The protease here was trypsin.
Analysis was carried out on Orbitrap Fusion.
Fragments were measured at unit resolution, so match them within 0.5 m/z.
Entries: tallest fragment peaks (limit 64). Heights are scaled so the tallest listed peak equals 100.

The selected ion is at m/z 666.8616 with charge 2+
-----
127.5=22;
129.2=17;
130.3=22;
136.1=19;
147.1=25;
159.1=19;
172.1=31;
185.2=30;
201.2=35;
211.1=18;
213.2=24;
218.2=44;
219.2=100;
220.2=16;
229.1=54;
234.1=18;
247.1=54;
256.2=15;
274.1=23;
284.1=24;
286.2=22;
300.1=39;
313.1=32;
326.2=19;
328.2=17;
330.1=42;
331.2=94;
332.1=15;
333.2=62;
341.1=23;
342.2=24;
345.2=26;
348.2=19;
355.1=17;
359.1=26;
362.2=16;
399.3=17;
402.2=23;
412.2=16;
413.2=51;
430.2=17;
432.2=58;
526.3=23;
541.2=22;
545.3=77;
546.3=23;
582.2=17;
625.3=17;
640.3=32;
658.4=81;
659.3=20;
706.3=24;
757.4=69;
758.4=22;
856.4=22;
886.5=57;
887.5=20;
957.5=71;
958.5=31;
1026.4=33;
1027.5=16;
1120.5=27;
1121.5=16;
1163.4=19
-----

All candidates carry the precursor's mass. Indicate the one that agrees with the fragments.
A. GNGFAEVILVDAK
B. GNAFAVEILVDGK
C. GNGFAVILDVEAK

The answer is A. The b and y ions that match come to 12 for A, 3 for B and 9 for C.

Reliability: 99%
Annotated peaks:
ion	m/z
y(1)	147.1
y(2)	218.2
y(3)	333.2
y(4)	432.2
y(5)	545.3
y(6)	658.4
y(7)	757.4
y(8)	886.5
y(9)	957.5
b(2)	172.1
b(3)	229.1
y(1)-H2O	129.2
b(3)-H2O	211.1
b(4)-NH3	359.1
b(5)-NH3	430.2
a(3)	201.2
a(4)	348.2
y(5) 13C	546.3
y(6) 13C	659.3
y(7) 13C	758.4
y(8) 13C	887.5
y(9) 13C	958.5